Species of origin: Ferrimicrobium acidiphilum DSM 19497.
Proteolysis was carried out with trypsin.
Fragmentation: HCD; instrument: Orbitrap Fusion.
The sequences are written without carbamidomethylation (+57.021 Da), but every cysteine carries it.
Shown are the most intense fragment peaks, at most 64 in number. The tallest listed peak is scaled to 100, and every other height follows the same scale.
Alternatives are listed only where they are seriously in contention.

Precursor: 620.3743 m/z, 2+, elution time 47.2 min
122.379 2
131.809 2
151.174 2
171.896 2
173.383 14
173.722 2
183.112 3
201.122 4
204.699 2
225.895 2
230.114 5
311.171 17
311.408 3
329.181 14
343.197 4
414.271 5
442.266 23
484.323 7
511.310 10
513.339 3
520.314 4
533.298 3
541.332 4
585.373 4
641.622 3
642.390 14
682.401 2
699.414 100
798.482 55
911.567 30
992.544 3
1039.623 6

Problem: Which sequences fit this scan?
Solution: VTQLVGGTPLVR [0.99]

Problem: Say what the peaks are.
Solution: 183.11 (b2-H2O+); 201.12 (b2+); 230.11 (internal-TQ); 311.17 (b3-H2O+); 329.18 (b3+); 343.20 (internal-TQL); 414.27 (a4+); 442.27 (b4+); 484.32 (y4+); 511.31 (y10-H2O++); 513.34 (a5+); 520.31 (y10++); 541.33 (b5+); 585.37 (y5+); 642.39 (y6+); 699.41 (y7+); 798.48 (y8+); 911.57 (y9+); 1039.62 (y10+)

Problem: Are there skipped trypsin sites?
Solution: Missed sites: 0.

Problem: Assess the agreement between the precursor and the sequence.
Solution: Calc. m/z 620.3746, error -0.5 ppm.

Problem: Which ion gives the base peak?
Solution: The signal at m/z 699.414 corresponds to y7+, namely the last 7 residues (GGTPLVR), charge 1+.

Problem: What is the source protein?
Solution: Cysteine synthase (cysK1, A0A0D8FRU4), residues 7 to 18.